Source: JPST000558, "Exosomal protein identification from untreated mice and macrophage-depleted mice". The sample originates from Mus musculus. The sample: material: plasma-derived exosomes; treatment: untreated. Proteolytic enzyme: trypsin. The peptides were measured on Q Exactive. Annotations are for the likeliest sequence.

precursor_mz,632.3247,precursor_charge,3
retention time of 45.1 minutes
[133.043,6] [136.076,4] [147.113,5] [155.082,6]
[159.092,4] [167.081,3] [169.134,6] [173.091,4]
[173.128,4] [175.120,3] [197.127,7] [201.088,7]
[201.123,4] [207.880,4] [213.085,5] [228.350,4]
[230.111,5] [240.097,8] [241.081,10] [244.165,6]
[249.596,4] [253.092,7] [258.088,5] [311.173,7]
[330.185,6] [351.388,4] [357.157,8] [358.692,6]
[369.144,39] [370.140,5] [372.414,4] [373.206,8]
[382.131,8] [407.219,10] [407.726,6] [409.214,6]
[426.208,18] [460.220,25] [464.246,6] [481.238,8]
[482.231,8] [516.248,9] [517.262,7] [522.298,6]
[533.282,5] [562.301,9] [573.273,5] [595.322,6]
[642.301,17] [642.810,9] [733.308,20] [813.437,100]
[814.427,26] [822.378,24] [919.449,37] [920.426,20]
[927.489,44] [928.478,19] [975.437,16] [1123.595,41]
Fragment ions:
175.120 y1 +R
409.214 y3 +SF
522.298 y4 +L
330.185 y5(2+) +H
358.692 y6(2+) +G
813.437 y7 +P
407.219 y7(2+)
927.489 y8 +N
464.246 y8(2+)
1123.595 y10 +PV
562.301 y10(2+)
240.097 b2-H2O
241.081 b2-NH3
369.144 b3-NH3
481.238 b4-H2O
482.231 b4-NH3
230.111 a2
155.082 internal PG
169.134 internal PV-CO
173.128 internal LS-CO
197.127 internal PV
201.123 internal LS
258.088 internal C(+57.02)P
357.157 internal C(+57.02)PV
133.043 imm C(cam)
Suggested sequence: QEQLIC(+57.02)PVNPGHLSFR
Certainty: very high
Chemical formula: C83H131N25O24S; Monoisotopic mass: 1893.9520 Da; Species: Mus musculus; Residues the ladder does not order: Q1-C6, P7-V8, S14-F15